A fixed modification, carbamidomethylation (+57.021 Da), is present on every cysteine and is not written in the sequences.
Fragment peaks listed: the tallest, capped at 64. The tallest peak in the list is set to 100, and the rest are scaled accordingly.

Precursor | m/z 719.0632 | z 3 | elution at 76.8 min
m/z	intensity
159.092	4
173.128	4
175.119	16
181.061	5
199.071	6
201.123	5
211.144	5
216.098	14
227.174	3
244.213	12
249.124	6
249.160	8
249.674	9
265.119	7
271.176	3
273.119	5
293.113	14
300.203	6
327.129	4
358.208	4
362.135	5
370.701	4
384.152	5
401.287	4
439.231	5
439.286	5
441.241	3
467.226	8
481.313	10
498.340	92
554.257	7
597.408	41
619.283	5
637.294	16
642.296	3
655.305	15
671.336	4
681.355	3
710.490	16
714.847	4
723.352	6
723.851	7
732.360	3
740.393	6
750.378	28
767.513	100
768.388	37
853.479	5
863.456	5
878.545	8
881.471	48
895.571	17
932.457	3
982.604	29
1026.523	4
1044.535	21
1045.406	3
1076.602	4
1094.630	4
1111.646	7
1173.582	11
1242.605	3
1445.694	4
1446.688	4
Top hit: SLEHSTILYESQGLVPLLR
Probability: 0.99
Alternatives: n/a
Elemental formula: C97H159N25O30
Intensity explained: 86%
Stretches of unproven order: S1-L2, E3-H4
Marked peaks: 175.12 [y1]; 401.29 [y3]; 498.34 [y4]; 249.67 [y4++]; 597.41 [y5]; 710.49 [y6]; 767.51 [y7]; 895.57 [y8]; 982.60 [y9]; 1111.65 [y10]; 201.12 [b2]; 467.23 [b4]; 554.26 [b5]; 655.31 [b6]; 768.39 [b7]; 881.47 [b8]; 441.24 [b8++]; 1044.54 [b9]; 1173.58 [b10]; 1445.69 [b13]; 723.35 [b13++]; 271.18 [y2-NH3]; 481.31 [y4-NH3]; 878.55 [y8-NH3]; 1094.63 [y10-NH3]; 637.29 [b6-H2O]; 750.38 [b7-H2O]; 863.46 [b8-H2O]; 1026.52 [b9-H2O]; 1242.61 [b11-H2O]; 173.13 [a2]; 439.23 [a4]; 740.39 [a7]; 853.48 [a8]; 211.14 [int. PL]; 216.10 [int. SQ]; 227.17 [int. IL]; 265.12 [int. YE-CO]; 273.12 [int. SQG]; 293.11 [int. YE]; 723.85 [b13++ M+1]; 1446.69 [b13 M+1]

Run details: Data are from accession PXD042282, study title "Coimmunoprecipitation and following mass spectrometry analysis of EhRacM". Species of origin: Entamoeba histolytica HM-1:IMSS. Recorded for this sample: strain: HM-1:IMSS; material: trophozoites; genotype: empty vector (pEhEx-HA mock); treatment: DSP crosslinking; medium: BIS medium; extract: anti-HA co-immunoprecipitation eluate. The protease here was trypsin. Spectra were acquired on Orbitrap Fusion Lumos.